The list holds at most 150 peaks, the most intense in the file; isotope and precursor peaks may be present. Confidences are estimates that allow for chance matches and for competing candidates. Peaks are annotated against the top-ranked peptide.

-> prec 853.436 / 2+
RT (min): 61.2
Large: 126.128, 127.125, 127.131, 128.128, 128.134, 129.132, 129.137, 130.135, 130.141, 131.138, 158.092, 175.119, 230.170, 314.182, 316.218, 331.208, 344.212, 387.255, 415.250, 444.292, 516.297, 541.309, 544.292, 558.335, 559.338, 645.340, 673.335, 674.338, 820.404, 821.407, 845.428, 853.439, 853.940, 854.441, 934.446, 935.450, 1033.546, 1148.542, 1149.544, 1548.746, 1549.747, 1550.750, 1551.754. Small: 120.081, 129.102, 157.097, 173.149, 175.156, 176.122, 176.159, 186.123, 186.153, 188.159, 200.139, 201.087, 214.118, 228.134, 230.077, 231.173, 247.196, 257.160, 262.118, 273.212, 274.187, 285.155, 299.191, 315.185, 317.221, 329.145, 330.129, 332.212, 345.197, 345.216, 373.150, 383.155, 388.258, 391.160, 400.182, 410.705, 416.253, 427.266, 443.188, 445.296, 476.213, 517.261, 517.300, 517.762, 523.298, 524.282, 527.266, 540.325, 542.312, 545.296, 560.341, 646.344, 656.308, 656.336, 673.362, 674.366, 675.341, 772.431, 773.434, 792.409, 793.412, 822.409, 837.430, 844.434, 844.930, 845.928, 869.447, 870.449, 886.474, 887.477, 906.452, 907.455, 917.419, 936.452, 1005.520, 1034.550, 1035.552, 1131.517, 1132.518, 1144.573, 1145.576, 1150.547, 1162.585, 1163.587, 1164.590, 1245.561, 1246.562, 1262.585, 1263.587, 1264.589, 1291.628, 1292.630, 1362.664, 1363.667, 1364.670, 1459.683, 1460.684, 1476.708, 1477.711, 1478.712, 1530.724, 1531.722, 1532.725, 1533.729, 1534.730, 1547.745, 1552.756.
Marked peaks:
ion	m/z
Imm-F	120.081
tag reporter	126.128
tag reporter	127.125
tag reporter	127.131
tag reporter	128.128
tag reporter	128.134
int. GV-CO	129.102
tag reporter	129.132
tag reporter	129.137
tag reporter	130.135
tag reporter	130.141
tag reporter	131.138
int. GV	157.097
y1-NH3	158.092
y1	175.119
y1 M+1	176.122
int. NV-CO	186.123
int. NI-CO	200.139
int. AE	201.087
int. NV	214.118
int. NI	228.134
int. DN	230.077
intact tag	230.170
intact tag M+1	231.173
y2-NH3	257.160
int. FN	262.118
y2	274.187
int. NIG	285.155
y3-NH3	314.182
y3-NH3 M+1	315.185
a1	316.218
a1 M+1	317.221
int. NVD	329.145
int. AEE	330.129
y3	331.208
y3 M+1	332.212
b1	344.212
b1 M+1	345.216
int. EFN-H2O	373.150
a2	387.255
a2 M+1	388.258
int. EFN	391.160
int. DNIG	400.182
b2	415.250
b2 M+1	416.253
y4-NH3	427.266
int. NVDN	443.188
y4	444.292
y4 M+1	445.296
int. FNVD	476.213
a3	516.297
a3 M+1	517.300
b3-NH3	527.266
y5-NH3	541.309
y5-NH3 M+1	542.312
b3	544.292
b3 M+1	545.296
y5	558.335
y5 M+1	559.338
y5 M+2	560.341
a4	645.340
a4 M+1	646.344
b4-NH3	656.308
y6-NH3	656.336
b4	673.335
y6	673.362
b4 M+1	674.338
y6 M+1	674.366
b4 M+2	675.341
y7	772.431
y7 M+1	773.434
a5	792.409
a5 M+1	793.412
b5	820.404
b5 M+1	821.407
b5 M+2	822.409
precursor-H2O++	844.434
precursor-NH3++	844.930
precursor-NH3++ M+1	845.428
precursor-NH3++ M+2	845.928
precursor++	853.439
precursor++ M+1	853.940
precursor++ M+2	854.441
y8-NH3	869.447
y8-NH3 M+1	870.449
y8	886.474
y8 M+1	887.477
a6	906.452
a6 M+1	907.455
b6-NH3	917.419
b6	934.446
b6 M+1	935.450
b6 M+2	936.452
y9	1033.546
y9 M+1	1034.550
y9 M+2	1035.552
b8-NH3	1131.517
b8-NH3 M+1	1132.518
y10-H2O	1144.573
y10-H2O M+1	1145.576
b8	1148.542
b8 M+1	1149.544
b8 M+2	1150.547
y10	1162.585
y10 M+1	1163.587
y10 M+2	1164.590
b9-NH3	1245.561
b9-NH3 M+1	1246.562
b9	1262.585
b9 M+1	1263.587
b9 M+2	1264.589
y11	1291.628
y11 M+1	1292.630
y12	1362.664
y12 M+1	1363.667
y12 M+2	1364.670
Candidates, best first:
  [+229.1629]-NAEEFNVDNIGVR (near certain)
Modifications: a TMT 6/10/11-plex tag on the N-terminus
Formula: C70[13C]4H117N20[15N]O25
Calculated mass: 1704.8634 Da
Bond coverage: 12 of 12
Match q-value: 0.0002
Protein match: Fasciclin-1 (Fas1, P10674)
Residues: 168-180

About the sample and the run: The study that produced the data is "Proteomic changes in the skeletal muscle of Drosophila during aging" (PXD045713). The analysed material came from Drosophila melanogaster. Recorded for this sample: run type: fraction series; strain: w1118; material: thorax (skeletal muscle), male; mixed conditions: age 1 week and 8 weeks; fraction: 5. Proteolysis: trypsin. Instrument: Orbitrap Fusion, HCD.